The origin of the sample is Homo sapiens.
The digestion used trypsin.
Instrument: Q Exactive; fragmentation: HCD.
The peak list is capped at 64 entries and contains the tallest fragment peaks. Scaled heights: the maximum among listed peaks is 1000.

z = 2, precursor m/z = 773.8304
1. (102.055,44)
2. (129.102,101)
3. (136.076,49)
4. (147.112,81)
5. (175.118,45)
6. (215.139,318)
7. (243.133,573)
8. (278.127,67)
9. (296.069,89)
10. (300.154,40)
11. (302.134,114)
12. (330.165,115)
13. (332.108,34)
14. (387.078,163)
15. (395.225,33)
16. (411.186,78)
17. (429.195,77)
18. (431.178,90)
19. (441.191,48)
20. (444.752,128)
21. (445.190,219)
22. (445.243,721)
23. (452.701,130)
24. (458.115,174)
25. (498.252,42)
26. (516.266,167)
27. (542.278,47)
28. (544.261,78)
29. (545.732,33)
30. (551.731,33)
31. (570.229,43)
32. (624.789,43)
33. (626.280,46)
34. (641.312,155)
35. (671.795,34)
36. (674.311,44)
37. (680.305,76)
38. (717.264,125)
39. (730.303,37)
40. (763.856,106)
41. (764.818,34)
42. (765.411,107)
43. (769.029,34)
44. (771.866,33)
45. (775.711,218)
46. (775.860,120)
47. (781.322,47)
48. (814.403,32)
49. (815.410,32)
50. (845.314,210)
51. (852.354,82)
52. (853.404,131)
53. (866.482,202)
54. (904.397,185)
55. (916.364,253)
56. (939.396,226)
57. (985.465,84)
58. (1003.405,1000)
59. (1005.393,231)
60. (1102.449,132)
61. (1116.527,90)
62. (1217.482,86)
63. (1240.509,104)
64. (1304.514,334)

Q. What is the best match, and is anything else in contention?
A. LESDVSAQM[+15.9949]EYCR - 99%

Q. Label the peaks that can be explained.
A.
- 102.055: immonium E
- 136.076: immonium Y
- 175.118: y(1)
- 215.139: a(2)
- 243.133: b(2)
- 278.127: y(2)
- 302.134: SDV internal
- 330.165: b(3)
- 332.108: ESD internal
- 431.178: ESDV internal
- 441.191: y(3)
- 445.190: b(4)
- 516.266: a(5)
- 544.261: b(5)
- 551.731: y(9)(2+)
- 570.229: y(4)
- 717.264: y(5)
- 764.818: prec-H2O(2+)
- 781.322: y(6)-CH4SO
- 845.314: y(6)
- 916.364: y(7)
- 939.396: y(8)-CH4SO
- 1003.405: y(8)
- 1102.449: y(9)
- 1217.482: y(10)
- 1304.514: y(11)

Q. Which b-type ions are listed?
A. b2, b3, b4 and b5.

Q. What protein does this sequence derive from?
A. Fibrinogen beta chain (FGB, P02675), residues 212 to 224.

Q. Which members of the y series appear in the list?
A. y1, y2, y3, y4, y5, y6, y7, y8, y9, y10 and y11.